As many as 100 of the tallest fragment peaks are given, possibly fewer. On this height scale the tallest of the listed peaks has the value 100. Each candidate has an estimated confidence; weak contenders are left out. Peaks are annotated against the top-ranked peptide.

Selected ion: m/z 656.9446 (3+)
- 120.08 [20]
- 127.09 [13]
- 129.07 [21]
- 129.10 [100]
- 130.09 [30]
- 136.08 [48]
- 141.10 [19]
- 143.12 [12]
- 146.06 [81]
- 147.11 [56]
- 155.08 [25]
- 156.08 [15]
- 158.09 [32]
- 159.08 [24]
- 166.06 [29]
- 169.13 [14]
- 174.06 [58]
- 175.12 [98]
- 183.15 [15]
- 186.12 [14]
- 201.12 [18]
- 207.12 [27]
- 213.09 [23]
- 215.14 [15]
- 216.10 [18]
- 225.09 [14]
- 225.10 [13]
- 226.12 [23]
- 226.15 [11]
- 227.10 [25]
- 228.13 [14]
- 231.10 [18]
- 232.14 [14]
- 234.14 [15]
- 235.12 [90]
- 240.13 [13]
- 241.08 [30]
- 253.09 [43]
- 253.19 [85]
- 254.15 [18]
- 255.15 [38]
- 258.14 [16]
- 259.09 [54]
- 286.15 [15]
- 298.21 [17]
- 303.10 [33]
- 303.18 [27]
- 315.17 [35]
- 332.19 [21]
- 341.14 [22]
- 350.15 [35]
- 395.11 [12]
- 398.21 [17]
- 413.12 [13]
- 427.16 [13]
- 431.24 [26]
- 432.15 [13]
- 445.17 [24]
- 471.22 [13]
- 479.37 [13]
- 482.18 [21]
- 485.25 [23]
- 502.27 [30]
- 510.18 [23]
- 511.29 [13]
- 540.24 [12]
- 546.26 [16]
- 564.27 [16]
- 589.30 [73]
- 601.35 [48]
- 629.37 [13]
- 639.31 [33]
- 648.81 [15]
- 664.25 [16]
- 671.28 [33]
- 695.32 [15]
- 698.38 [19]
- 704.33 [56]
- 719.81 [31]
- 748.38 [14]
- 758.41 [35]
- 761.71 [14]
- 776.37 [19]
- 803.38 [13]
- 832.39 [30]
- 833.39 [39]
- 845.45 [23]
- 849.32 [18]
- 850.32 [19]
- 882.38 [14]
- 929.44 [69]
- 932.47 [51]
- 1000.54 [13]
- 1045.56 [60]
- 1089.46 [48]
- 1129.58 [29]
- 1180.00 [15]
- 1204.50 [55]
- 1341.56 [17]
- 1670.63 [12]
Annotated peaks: y1 +R = 175.12; y2 +G = 232.14; y3 +A = 303.18; y4 +Q = 431.24; y5 +A = 502.27; y6 +S = 589.30; y7 +D = 704.33; y9 +GA = 832.39; y10 +P = 929.44; y11 +C(+57.02) = 1089.46; y12 +D = 1204.50; y13 +H = 1341.56; y13++ = 671.28; y14++ +P = 719.81; b1 +(+42.01)-M = 174.06; b2 +E = 303.10; b3 +E = 432.15; y1-NH3 = 158.09; y3-NH3 = 286.15; y5-NH3 = 485.25; a1 = 146.06; internal-PGA = 226.12; internal-PGAD = 341.14; internal-PHD = 350.15; internal-HDC(+57.02) = 413.12; internal-PHDC(+57.02) = 510.18; internal-PHDC(+57.02)PG = 664.25
Top hit: (+42.01)-MEEVPHDC(+57.02)PGADSAQAGR, probability 0.99
PTMs: acetylation on the N-terminus and carbamidomethylation on C8 | Calculated mass: 1967.8102 Da | Precursor mass error: +0.9 ppm | Backbone bonds with an ion: 16 of 17 | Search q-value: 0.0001 | From protein: Cytosolic Fe-S cluster assembly factor NUBP1 (NUBP1, P53384) | Residues: 1-18

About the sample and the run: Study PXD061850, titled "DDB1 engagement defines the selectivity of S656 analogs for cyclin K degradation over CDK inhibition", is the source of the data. The sample comes from Homo sapiens. Recorded for this sample: strain: OCI-AML5; material: cells. Enzyme used for proteolysis: trypsin. Run on Q Exactive HF, fragmented with HCD.